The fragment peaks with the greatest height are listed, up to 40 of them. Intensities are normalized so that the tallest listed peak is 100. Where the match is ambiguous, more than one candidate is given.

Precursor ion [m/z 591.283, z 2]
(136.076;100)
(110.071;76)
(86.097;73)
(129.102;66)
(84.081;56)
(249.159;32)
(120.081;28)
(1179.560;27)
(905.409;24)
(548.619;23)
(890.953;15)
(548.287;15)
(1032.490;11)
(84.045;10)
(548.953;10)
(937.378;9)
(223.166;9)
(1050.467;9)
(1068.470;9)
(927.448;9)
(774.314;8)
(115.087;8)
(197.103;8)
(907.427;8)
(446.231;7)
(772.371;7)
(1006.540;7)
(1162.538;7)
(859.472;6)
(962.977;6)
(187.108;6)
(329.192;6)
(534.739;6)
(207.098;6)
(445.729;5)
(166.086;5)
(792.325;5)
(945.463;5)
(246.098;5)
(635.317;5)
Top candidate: LYSDRHYDL
Probability: 0.99
Mods: none
Elemental formula: C53H76N14O17
Explained intensity: 46%
Bonds covered: 5 of 8
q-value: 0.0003
From protein: Nuclear pore complex protein Nup98-Nup96 (NUP98, P52948)
Protein positions: 1498-1506
Organism: Homo sapiens
Interpreted peaks:
| m/z | ion |
|---|---|
| 136.076 | imm. Y |
| 110.071 | imm. H |
| 86.097 | imm. L/I |
| 249.159 | a(2) |
| 905.409 | y(7) |
| 1050.467 | b(8) |
| 1068.470 | y(8) |
| 772.371 | b(6) |
| 534.739 | y(8)(2+) |
| 635.317 | b(5) |

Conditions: Species: Homo sapiens. These peptides were analyzed without prior protease digestion. Spectrometer: Q Exactive.